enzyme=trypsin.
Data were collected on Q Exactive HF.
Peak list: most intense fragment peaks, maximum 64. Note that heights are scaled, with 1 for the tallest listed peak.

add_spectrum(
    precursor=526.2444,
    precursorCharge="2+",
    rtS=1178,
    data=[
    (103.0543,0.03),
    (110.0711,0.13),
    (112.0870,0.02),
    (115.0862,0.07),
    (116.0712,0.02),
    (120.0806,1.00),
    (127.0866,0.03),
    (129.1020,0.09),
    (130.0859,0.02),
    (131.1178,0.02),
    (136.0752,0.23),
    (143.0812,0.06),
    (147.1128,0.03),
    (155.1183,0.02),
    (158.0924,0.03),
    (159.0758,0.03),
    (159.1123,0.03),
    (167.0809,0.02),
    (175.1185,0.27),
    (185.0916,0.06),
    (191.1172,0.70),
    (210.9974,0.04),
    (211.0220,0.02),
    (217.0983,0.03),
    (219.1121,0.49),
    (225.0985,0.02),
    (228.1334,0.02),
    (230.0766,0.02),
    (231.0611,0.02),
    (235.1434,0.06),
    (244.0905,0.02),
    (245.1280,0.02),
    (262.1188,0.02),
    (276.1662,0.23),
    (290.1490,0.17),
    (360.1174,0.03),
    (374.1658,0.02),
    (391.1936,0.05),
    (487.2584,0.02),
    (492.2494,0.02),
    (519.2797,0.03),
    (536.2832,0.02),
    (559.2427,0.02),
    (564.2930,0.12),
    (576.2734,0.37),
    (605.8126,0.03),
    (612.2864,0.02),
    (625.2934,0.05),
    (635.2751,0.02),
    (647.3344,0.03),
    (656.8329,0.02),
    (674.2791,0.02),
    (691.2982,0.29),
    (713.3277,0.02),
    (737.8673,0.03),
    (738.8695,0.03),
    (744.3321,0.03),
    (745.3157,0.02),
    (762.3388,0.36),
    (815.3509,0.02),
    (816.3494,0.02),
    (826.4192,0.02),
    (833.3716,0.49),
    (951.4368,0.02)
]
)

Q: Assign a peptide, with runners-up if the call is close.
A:
- AFAADGQTDR 0.99

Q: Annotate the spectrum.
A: 112.0870 (Imm-R-17), 115.0862 (int. AA-28), 120.0806 (Imm-F), 143.0812 (int. AA), 158.0924 (y1-17), 175.1185 (y1), 191.1172 (a2), 219.1121 (b2), 244.0905 (int. ADG), 290.1490 (b3), 374.1658 (y3-17), 391.1936 (y3), 559.2427 (y5-17), 576.2734 (y5), 691.2982 (y6), 744.3321 (b8-18), 745.3157 (b8-17), 762.3388 (b8), 816.3494 (y8-17), 833.3716 (y8)

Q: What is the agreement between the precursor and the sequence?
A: The m/z calculates to 526.2438, so the error is +1.1 ppm.

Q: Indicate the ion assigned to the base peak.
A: Assignment for m/z 120.0806: Imm-F, i.e. the immonium ion of phenylalanine.

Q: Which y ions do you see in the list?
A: y1, y3, y5, y6 and y8.

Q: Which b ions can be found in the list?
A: b2, b3 and b8.